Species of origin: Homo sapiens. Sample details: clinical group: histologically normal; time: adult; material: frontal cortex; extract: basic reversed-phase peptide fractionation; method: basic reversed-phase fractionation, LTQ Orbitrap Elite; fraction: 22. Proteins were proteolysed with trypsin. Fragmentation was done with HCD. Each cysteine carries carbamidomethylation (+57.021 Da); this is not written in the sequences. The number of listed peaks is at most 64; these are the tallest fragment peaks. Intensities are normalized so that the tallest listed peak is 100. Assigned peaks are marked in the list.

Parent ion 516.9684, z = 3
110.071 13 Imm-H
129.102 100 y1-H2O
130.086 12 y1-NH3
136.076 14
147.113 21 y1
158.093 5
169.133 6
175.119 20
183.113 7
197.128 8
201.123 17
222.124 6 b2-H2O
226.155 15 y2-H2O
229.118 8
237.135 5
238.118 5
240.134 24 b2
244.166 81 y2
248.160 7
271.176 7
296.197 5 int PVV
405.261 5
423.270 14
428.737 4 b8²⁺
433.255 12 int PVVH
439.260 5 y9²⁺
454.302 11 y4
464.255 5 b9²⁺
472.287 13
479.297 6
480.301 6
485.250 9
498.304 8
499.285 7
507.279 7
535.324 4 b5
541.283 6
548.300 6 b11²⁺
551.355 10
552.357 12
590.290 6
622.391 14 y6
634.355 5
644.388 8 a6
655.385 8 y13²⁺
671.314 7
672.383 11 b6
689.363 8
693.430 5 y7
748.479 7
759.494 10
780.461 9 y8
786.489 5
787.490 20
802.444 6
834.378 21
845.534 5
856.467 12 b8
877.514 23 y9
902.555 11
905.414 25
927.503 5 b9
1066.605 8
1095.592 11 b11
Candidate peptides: {"(pyro)-QKPVVHPSAPAPLPK": 0.99}
Mods: cyclisation to pyroglutamate on the N-terminus | Theoretical neutral mass: 1547.8824 Da | Backbone bonds with an ion: 9 of 14 | Species: Homo sapiens | Observed mass: 1547.883 Da | Stretches of unproven order: Q1-K2, P3-V5, P10-A11, P12-L13